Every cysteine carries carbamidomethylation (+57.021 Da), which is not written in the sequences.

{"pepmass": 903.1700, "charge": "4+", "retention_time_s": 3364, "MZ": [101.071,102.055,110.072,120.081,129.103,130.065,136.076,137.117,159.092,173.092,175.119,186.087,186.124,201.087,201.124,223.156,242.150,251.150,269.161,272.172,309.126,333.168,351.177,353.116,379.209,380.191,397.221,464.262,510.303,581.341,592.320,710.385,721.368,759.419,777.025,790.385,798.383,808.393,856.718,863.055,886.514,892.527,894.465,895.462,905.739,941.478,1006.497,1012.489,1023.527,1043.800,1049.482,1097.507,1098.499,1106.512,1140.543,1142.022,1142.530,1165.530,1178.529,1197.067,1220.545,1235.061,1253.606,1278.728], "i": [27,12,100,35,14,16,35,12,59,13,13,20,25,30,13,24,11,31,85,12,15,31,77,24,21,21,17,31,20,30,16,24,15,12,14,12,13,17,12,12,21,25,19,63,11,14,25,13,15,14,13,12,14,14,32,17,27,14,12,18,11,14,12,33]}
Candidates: {"NVHIQESFGQWANTHRDDGYTEQGQEALQHL picked at isotope +1": "fairly confident"}
Molecular formula: C155H226N48O53
Matched intensity: 74%
Bond coverage: 18 of 30
Protein: RILP-like protein 1 (RILPL1, Q5EBL4)
Residues: 373-403
Species: Homo sapiens
Measured neutral mass: 3608.651 Da (M+1 peak)
Peak identities:
- immonium Q, 101.071
- immonium E, 102.055
- immonium H, 110.072
- immonium F, 120.081
- immonium Y, 136.076
- immonium W, 159.092
- int EA-CO, 173.092
- int GQ, 186.087
- a2, 186.124
- int EA, 201.087
- int IQ, 242.150
- y2-H2O, 251.150
- y2, 269.161
- b3-H2O, 333.168
- b3, 351.177
- y3-H2O, 379.209
- y3-NH3, 380.191
- y3, 397.221
- b4, 464.262
- y4, 510.303
- y5, 581.341
- b5, 592.320
- y6, 710.385
- b6, 721.368
- b7-H2O, 790.385
- b7, 808.393
- y8, 895.462
- y9-NH3, 1006.497
- b9, 1012.489
- y9, 1023.527
- y18^2+, 1049.482
- y19-H2O^2+, 1097.507
- y19^2+, 1106.512
- b10, 1140.543
- y20^2+, 1142.022
- y20^2+ isotope, 1142.530
- b20^2+, 1178.529
- b21-NH3^2+, 1220.545
- y21^2+, 1235.061
- y11, 1253.606

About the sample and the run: Sample organism: Homo sapiens. Recorded for this sample: strain: HEK293; material: cells; extract: total proteome; method: SILAC labelling; fraction: 10. Fragmentation: HCD.